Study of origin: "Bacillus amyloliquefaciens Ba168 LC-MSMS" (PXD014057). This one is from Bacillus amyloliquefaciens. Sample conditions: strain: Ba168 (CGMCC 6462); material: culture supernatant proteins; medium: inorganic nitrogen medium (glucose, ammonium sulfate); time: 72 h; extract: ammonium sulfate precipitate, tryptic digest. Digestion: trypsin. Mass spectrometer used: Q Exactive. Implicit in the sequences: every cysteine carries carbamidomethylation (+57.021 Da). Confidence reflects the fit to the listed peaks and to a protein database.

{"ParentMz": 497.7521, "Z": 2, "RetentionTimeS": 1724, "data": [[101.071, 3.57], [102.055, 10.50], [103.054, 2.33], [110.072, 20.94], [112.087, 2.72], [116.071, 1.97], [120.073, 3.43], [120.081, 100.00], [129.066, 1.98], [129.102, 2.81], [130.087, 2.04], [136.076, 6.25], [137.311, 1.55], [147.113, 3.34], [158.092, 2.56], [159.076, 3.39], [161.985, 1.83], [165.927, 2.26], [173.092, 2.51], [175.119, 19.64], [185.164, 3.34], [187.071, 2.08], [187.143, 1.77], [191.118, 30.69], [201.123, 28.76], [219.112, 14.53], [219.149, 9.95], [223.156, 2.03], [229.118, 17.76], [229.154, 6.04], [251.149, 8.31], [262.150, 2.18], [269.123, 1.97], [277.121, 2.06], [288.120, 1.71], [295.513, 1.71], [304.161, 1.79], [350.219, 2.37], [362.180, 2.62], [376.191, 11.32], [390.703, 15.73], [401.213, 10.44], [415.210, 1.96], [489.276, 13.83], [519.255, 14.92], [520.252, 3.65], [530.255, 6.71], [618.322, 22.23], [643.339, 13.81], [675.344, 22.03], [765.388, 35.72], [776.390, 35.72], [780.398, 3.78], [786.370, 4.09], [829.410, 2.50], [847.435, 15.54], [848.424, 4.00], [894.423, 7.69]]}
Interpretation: FATGELNSR (0.99)
Mass error: +1.7 ppm
Cleavages seen: 8 of 8
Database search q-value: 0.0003
Neutral mass: 993.490 Da
Order taken from the database: none
What each peak is: immonium E = 102.055; immonium R-NH3 = 112.087; immonium F = 120.081; y1-NH3+ = 158.092; int(TG) = 159.076; int(AT) = 173.092; y1+ = 175.119; int(GE) = 187.071; a2+ = 191.118; b2+ = 219.112; y2+ = 262.150; int(TGE) = 288.120; y3+ = 376.191; y8-H2O++ = 415.210; y4+ = 489.276; y5+ = 618.322; y6+ = 675.344; y7+ = 776.390; y8-H2O+ = 829.410; y8+ = 847.435